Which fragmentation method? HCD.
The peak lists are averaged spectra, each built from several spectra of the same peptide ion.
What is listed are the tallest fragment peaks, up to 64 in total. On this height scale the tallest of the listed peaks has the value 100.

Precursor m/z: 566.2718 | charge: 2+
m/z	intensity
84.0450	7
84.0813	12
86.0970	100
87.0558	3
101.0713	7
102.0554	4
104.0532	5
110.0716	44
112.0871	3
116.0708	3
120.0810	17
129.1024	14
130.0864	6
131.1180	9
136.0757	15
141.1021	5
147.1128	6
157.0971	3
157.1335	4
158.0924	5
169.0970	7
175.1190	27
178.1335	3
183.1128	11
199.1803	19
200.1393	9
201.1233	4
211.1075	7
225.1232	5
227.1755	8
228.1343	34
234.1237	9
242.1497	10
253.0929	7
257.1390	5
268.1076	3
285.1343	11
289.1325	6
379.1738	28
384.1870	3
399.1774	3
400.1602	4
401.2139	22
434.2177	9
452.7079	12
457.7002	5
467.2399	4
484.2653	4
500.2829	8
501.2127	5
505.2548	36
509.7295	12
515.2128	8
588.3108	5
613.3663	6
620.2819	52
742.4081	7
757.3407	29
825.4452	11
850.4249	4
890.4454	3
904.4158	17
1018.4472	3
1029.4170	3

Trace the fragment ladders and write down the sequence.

The neutral mass is 1130.529 Da for the 2+ precursor at m/z 566.2718.

y ions read from the C-terminal end; the starting point is water plus a proton (19.018):
y1 175.1190: +156.1012 = R
y 434.2177: +259.0987 = a mass that would fit C + R, or M + Q
y 505.2548: +71.0371 = A
y 620.2819: +115.0271 = D
y 757.3407: +137.0588 = H
y 904.4158: +147.0751 = F
y 1018.4472: +114.0314 = N
MH+ minus the last y ion: 113.09 = L/I

Partial sequence: LNFHDA<gap 259.0987>R. I and L are not distinguished.

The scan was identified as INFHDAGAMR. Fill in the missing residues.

GAM weighs 259.099, for the gap of 259.0987.
Whole peptide: calculated 1130.529 Da, measured 1130.529.

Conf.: near certain, 99%
Ion assignments:
175.1190	y1+
434.2177	y4+
505.2548	y5+
620.2819	y6+
757.3407	y7+
379.1738	y7++
904.4158	y8+
452.7079	y8++
1018.4472	y9+
509.7295	y9++
228.1343	b2+
158.0924	y1-NH3+
289.1325	y2-NH3+
501.2127	y9-NH3++
211.1075	b2-NH3+
200.1393	a2+
253.0929	int. HD
257.1390	int. FH-CO
285.1343	int. FH
399.1774	int. NFH
400.1602	int. FHD
86.0970	L/I immonium
87.0558	N immonium
104.0532	M immonium
110.0716	H immonium
112.0871	R-NH3 immonium
120.0810	F immonium